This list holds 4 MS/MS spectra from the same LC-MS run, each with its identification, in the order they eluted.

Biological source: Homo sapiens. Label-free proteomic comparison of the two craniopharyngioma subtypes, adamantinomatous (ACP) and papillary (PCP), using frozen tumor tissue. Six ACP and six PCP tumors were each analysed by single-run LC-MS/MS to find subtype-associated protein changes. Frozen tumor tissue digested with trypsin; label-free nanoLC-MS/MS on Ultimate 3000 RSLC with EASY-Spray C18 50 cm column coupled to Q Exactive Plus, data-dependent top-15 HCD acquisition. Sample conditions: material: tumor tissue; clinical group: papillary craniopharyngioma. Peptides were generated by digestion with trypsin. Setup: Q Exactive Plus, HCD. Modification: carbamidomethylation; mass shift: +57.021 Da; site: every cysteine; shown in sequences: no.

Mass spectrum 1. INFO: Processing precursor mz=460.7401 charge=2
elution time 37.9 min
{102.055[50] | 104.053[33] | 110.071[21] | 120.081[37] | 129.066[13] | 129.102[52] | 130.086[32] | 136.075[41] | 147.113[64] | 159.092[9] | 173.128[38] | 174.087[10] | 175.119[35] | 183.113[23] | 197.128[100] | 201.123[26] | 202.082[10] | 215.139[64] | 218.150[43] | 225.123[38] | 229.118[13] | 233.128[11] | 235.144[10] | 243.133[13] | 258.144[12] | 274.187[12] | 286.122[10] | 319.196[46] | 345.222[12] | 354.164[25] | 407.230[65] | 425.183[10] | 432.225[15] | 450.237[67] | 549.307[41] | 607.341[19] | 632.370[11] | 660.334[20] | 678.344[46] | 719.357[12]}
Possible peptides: {"ELEVMTAK": "99%"}
Identified fragments:
mz,ion
450.237,y4
215.139,a2
147.113,y1
129.102,y1-H2O
102.055,a1
319.196,y3
678.344,y6
218.150,y2
549.307,y5
225.123,b2-H2O
104.053,immonium M
130.086,y1-NH3
201.123,y2-NH3
354.164,b3-H2O
660.334,y6-H2O
432.225,y4-H2O
229.118,int. EV
243.133,b2

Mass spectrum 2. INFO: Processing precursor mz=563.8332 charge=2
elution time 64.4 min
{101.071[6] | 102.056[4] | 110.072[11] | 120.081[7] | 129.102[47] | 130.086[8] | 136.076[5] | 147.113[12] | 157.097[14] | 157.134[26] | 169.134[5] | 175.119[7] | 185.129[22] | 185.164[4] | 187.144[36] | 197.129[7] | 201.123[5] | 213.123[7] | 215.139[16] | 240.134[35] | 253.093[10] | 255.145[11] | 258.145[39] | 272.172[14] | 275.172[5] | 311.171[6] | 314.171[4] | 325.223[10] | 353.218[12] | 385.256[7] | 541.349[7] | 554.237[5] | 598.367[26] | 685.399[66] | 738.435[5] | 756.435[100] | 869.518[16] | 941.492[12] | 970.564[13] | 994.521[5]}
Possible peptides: {"GVTIASGGVLPR": "99%"}
Identified fragments:
mz,ion
756.435,y8
685.399,y7
129.102,a2
258.145,b3
187.144,int. TI-CO
240.134,b3-H2O
598.367,y6
157.134,int. IA-CO
185.129,int. IA
869.518,y9
215.139,int. TI
157.097,b2
272.172,y2
970.564,y10
353.218,b4-H2O
255.145,y2-NH3
541.349,y5
197.129,int. TI-H2O
385.256,y3
175.119,y1
201.123,int. VT

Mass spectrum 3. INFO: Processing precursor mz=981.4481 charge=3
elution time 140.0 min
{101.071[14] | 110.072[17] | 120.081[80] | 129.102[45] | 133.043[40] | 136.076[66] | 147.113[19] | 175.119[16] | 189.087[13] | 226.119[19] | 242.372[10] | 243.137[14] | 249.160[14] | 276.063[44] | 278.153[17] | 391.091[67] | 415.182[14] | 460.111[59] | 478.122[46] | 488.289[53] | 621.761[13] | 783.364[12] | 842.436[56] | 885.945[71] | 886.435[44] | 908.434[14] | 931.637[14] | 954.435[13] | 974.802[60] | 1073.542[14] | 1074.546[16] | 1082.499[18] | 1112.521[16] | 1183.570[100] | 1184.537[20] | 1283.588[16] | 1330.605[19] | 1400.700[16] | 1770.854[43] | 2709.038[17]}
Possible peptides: {"CDDSVGYFVEPCIVESKDPQEPIMK": "90%"}
Identified fragments:
mz,ion
1183.570,y20++
120.081,immonium F
885.945,y15++
391.091,b3
136.076,immonium Y
460.111,b4-H2O
842.436,y7
488.289,y4
478.122,b4
129.102,y1-H2O
276.063,b2
1770.854,y15
133.043,a1
226.119,int. PQ
147.113,y1
278.153,y2
1400.700,y12
101.071,immonium Q
1073.542,y18++

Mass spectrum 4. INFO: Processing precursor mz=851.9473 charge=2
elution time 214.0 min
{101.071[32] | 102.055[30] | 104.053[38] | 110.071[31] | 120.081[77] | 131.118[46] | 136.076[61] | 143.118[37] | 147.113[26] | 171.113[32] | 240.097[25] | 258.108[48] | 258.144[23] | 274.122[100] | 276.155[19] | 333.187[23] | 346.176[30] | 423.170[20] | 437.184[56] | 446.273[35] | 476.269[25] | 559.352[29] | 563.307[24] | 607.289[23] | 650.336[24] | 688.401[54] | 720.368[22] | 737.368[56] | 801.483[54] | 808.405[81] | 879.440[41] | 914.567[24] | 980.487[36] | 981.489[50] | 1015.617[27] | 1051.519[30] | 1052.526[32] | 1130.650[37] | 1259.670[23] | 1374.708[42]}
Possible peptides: {"GLGTDEDTLIEILASR": "99%"}
Identified fragments:
mz,ion
688.401,y6
801.483,y7
1374.708,y12
1130.650,y10
143.118,a2
446.273,y4
171.113,b2
102.055,immonium E
559.352,y5
1015.617,y9
914.567,y8
333.187,y3
1259.670,y11
Likely also present: LCYVALDFEQEMATAASSSSLEK (3+), giving y1 147.113, b2 274.122, y2 276.155, b3 437.184, y4 476.269, y5 563.307, b5 607.289, y6 650.336, y7 737.368, y8 808.405, y9 879.440, y10 980.487